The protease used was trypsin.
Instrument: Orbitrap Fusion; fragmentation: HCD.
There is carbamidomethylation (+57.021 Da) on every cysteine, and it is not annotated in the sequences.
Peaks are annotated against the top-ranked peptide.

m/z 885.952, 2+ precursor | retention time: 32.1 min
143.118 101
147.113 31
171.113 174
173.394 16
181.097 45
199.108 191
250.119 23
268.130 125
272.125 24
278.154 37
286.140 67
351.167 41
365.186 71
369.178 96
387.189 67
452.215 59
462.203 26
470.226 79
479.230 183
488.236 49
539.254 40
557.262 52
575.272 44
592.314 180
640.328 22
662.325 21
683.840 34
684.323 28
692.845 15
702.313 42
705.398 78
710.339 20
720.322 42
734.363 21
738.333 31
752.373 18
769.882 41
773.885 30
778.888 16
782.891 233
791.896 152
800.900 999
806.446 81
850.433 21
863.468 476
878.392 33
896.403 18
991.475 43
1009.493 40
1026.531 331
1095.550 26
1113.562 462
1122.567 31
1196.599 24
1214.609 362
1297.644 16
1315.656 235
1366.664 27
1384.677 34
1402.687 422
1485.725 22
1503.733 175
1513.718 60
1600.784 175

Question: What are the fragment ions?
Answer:
147.113  y1+
278.154  y2+
365.186  y3+
479.230  y4+
592.314  y5+
705.398  y6+
806.446  y7+
863.468  y8+
1026.531  y9+
1113.562  y10+
1214.609  y11+
1315.656  y12+
1402.687  y13+
1503.733  y14+
752.373  y14++
1600.784  y15+
800.900  y15++
850.433  y16++
171.113  b2+
462.203  y4-NH3+
1095.550  y10-H2O+
1196.599  y11-H2O+
1297.644  y12-H2O+
1384.677  y13-H2O+
692.845  y13-H2O++
1485.725  y14-H2O+
791.896  y15-H2O++
640.328  b7-H2O+
143.118  a2+
181.097  internal PT-H2O
199.108  internal PT
268.130  internal PTS-H2O
286.140  internal PTS
387.189  internal PTST
488.236  internal PTSTT
575.272  internal PTSTTS

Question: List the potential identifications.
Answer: AVPTSTTSYGTIINSMK (0.99)